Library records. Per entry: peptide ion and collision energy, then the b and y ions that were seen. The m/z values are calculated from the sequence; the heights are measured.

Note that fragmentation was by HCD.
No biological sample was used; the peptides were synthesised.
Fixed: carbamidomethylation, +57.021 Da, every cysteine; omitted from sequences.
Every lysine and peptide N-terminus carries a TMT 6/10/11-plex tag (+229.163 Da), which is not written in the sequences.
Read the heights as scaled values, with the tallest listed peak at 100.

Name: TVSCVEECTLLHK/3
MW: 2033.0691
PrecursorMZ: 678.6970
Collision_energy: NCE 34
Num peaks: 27
257.171 53 y2(2+)
313.713 13 y3(2+)
331.218 6 b1
370.255 6 y4(2+)
376.276 72 y1
420.779 3 y5(2+)
430.286 9 b2
500.794 6 y6(2+)
513.335 100 y2
517.318 8 b3
565.315 7 y7(2+)
626.419 44 y3
677.349 30 b4
739.503 14 y4
759.386 2 y10(2+)
776.417 29 b5
802.902 2 y11(2+)
840.550 9 y5
852.437 2 y12(2+)
905.460 23 b6
1000.581 5 y6
1034.503 17 b7
1129.624 3 y7
1194.533 2 b8
1295.581 5 b9
1408.665 4 b10
1521.749 2 b11

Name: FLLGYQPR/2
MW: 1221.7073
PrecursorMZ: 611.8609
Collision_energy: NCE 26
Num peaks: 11
175.119 32 y1
272.172 26 y2
377.239 65 b1
490.323 56 b2
603.407 25 b3
620.315 55 y5
660.428 32 b4
733.399 46 y6
823.492 50 b5
846.483 64 y7
951.550 100 b6

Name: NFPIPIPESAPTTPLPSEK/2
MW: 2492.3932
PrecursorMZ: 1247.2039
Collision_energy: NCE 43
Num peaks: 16
344.213 81 b1
376.276 28 y1
491.282 100 b2
505.318 9 y2
588.334 35 b3
592.350 5 y3
689.403 94 y4
701.418 50 b4
798.471 4 b5
802.487 5 y5
899.540 32 y6
911.555 10 b6
1000.588 4 y7
1198.688 9 y9
1269.725 2 y10
1356.757 1 y11

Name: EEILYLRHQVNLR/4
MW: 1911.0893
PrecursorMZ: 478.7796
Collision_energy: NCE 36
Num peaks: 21
175.119 29 y1
288.203 5 y2
359.213 19 b1
383.720 6 y6(2+)
400.232 2 y9(3+)
402.246 8 y3
461.770 9 y7(2+)
488.255 100 b2
501.314 8 y4
518.312 54 y8(2+)
573.840 7 b7(2+)
599.844 92 y9(2+)
601.339 56 b3
642.369 5 b8(2+)
656.386 39 y10(2+)
706.398 2 b9(2+)
712.928 2 y11(2+)
714.424 12 b4
766.432 16 y6
877.487 6 b5
990.571 1 b6

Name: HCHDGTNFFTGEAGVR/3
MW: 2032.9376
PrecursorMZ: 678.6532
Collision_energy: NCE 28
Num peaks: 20
175.119 9 y1
331.209 7 y3
332.663 9 b3(2+)
367.229 7 b1
390.176 42 b4(2+)
402.246 16 y4
418.687 18 b5(2+)
469.211 18 b6(2+)
526.232 97 b7(2+)
527.260 14 b2
588.310 42 y6
599.767 79 b8(2+)
628.307 8 y12(2+)
664.319 19 b3
673.301 100 b9(2+)
689.358 85 y7
836.426 71 y8
983.495 33 y9
1097.537 17 y10
1255.607 9 y12

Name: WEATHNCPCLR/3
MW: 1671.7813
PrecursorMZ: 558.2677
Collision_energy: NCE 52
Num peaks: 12
175.119 32 y1
288.203 8 y2
353.162 2 y5(2+)
416.250 36 b1
427.722 2 b5(2+)
448.234 9 y3
484.743 3 b6(2+)
545.286 100 y4
616.329 36 b3
705.317 7 y5
717.377 14 b4
819.360 8 y6

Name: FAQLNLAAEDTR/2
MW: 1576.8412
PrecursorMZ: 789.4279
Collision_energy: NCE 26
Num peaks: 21
175.119 5 y1
276.167 100 y2
377.239 11 b1
391.194 5 y3
448.276 8 b2
576.334 9 b3
591.273 2 y5
662.310 3 y6
689.418 6 b4
775.394 2 y7
803.461 6 b5
889.437 5 y8
916.545 7 b6
987.582 7 b7
1002.521 4 y9
1058.620 4 b8
1130.580 4 y10
1187.662 4 b9
1201.617 8 y11
1302.689 38 b10
1403.737 2 b11

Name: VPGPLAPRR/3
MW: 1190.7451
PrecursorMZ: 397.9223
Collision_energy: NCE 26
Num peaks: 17
175.119 16 y1
214.640 9 y3(2+)
250.159 6 y4(2+)
329.239 20 b1
331.220 1 y2
355.227 6 y6(2+)
383.738 2 y7(2+)
428.273 27 y3
432.264 68 y8(2+)
483.313 100 b3
499.310 14 y4
509.324 10 b8(2+)
612.394 7 y5
693.450 17 b5
764.487 6 b6
766.468 2 y7
863.521 3 y8

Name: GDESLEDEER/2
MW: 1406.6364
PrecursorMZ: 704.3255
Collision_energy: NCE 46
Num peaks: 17
175.119 100 y1
287.192 10 b1
304.162 63 y2
402.219 50 b2
433.204 51 y3
531.261 37 b3
548.231 15 y4
618.293 58 b4
677.274 4 y5
731.377 17 b5
790.358 3 y6
860.420 9 b6
877.390 8 y7
975.447 20 b7
1006.432 9 y8
1104.489 2 b8
1121.459 1 y9